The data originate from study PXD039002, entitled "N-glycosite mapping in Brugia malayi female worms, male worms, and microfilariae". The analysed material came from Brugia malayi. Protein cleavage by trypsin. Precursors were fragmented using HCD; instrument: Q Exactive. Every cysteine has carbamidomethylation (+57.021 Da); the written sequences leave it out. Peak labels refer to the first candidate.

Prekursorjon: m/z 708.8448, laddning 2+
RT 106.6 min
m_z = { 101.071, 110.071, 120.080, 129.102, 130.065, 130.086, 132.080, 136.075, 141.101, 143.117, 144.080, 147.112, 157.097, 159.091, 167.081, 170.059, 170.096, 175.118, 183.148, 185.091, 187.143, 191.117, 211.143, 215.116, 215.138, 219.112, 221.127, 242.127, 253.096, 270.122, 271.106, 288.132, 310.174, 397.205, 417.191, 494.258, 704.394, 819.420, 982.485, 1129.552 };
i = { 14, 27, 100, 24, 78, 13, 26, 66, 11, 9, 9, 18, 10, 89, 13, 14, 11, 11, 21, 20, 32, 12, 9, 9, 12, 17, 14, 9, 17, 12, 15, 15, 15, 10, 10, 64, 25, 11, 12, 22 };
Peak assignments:
- y1, 147.112
- y2, 310.174
- y3, 397.205
- y4, 494.258
- y6, 704.394
- y7, 819.420
- y8, 982.485
- y9, 1129.552
- b2, 288.132
- y1-H2O, 129.102
- y1-NH3, 130.086
- b2-H2O, 270.122
- b3-H2O, 417.191
- internal-PS-CO, 157.097
- internal-PS-H2O, 167.081
- internal-PI-CO, 183.148
- internal-PS, 185.091
- internal-PI, 211.143
- imm(F), 120.080
- imm(Y), 136.075
- imm(W), 159.091
Ranked matches:
1. WTFYDPIPSYK (confidence 99%)
Modifications: none | Molecular formula: C71H93N13O18 | Calculated monoisotopic mass: 1415.6762 Da | Protein match: Thioredoxin-related transmembrane protein 1 (bma-dpy-11, A0A0H5SEG0) | Organism: Brugia malayi | Neutral mass: 1415.675 Da | Stretches of unproven order: W1-T2, P6-I7